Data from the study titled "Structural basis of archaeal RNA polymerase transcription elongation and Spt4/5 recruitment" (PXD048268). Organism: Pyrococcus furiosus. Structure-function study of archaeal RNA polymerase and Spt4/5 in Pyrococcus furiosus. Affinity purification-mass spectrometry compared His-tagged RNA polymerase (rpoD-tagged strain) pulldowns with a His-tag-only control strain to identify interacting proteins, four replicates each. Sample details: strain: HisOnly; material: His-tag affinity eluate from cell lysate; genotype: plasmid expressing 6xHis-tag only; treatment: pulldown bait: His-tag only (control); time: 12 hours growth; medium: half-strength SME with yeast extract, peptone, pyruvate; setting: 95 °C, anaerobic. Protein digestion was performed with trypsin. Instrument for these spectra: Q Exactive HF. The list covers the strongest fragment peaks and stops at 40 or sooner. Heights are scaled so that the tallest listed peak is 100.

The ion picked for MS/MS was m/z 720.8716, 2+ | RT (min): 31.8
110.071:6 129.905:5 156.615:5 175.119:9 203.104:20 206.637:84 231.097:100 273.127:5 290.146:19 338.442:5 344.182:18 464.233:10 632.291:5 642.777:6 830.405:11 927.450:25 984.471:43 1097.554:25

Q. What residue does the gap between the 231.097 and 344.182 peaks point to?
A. The gap is 113.085, which matches leucine or isoleucine (L/I), residue mass 113.084.

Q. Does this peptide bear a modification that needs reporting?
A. Negative.

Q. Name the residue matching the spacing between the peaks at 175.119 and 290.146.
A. Subtraction gives 115.027, which matches the residue mass of aspartate (D) (115.027).

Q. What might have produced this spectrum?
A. TEILGPPTINDDR (high, 99%)

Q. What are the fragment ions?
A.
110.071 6 none
129.905 5 none
156.615 5 none
175.119 9 y1
203.104 20 a2
206.637 84 none
231.097 100 b2
273.127 5 none
290.146 19 y2
338.442 5 none
344.182 18 b3
464.233 10 y8(2+)
632.291 5 y5
642.777 6 none
830.405 11 y7
927.450 25 y8
984.471 43 y9
1097.554 25 y10